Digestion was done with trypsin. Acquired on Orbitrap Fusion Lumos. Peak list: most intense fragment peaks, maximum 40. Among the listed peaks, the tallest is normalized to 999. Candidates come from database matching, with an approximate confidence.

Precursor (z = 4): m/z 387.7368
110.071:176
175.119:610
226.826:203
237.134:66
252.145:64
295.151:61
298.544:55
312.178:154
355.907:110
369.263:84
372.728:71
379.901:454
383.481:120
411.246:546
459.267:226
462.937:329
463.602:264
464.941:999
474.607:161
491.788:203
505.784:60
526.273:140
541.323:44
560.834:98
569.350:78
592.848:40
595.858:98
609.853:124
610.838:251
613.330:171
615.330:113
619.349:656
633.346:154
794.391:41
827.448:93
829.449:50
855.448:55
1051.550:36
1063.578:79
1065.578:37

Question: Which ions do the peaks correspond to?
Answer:
175.12 y1 +R
312.18 y2 +H
411.25 y3 +V
526.27 y4 +D
369.26 b1++ +(+304.21)-K(+304.21)
298.54 b2+++ +R
569.35 b4++ +ED
379.90 b4+++
295.15 y2-NH3
794.39 y6-NH3
560.83 b4-NH3++
383.48 p-NH3++++
110.07 imm. H

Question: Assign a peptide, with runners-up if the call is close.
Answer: (+304.21)-K(+304.21)REDVHR (confidence 99%)

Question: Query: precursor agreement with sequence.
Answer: The expected m/z is 387.7370, making the error -0.5 ppm.

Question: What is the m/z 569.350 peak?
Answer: m/z: 569.350 | Ion: b4++ | Description: the first 4 residues (KRED), charge 2+

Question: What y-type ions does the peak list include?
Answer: y1, y2, y3 and y4.

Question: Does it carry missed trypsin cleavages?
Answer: 2; cleavage was missed after K1 and R2.